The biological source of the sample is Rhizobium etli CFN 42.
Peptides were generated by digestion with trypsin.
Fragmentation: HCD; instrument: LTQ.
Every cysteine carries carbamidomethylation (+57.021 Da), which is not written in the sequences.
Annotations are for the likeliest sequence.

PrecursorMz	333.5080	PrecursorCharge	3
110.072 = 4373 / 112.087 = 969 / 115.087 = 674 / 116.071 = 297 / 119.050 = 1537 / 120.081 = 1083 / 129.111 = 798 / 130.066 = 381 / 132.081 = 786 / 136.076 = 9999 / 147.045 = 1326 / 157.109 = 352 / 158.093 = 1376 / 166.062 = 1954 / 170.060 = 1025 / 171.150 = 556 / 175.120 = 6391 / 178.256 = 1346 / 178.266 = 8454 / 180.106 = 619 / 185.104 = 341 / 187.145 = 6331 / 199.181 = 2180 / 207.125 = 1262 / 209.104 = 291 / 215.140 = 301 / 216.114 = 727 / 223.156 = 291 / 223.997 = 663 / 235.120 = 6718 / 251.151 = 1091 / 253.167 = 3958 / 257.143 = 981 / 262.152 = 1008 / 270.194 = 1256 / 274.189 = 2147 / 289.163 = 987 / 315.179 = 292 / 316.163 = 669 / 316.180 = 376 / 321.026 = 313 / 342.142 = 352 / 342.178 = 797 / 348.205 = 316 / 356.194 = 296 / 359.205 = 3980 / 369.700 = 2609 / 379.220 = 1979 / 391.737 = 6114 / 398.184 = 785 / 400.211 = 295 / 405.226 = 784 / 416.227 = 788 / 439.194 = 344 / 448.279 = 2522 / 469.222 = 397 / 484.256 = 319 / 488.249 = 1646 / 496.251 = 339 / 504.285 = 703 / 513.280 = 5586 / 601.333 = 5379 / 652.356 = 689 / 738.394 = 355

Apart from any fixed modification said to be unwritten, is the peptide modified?
Modifications to report: none.

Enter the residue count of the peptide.
Residue count: 8.

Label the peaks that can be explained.
175.120 (y1); 262.152 (y2); 359.205 (y3); 180.106 (y3(2+)); 488.249 (y4); 601.333 (y5); 738.394 (y6); 369.700 (y6(2+)); 398.184 (b3); 157.109 (y1-H2O); 158.093 (y1-NH3); 342.178 (y3-NH3); 348.205 (PHL internal); 110.072 (imm(H)); 112.087 (imm(R-NH3)); 136.076 (imm(Y))

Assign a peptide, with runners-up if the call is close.
YPHLEPSR
Conf.: high
Lower-ranked matches: none close

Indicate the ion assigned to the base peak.
At m/z 136.076: imm(Y), corresponding to the immonium ion of tyrosine.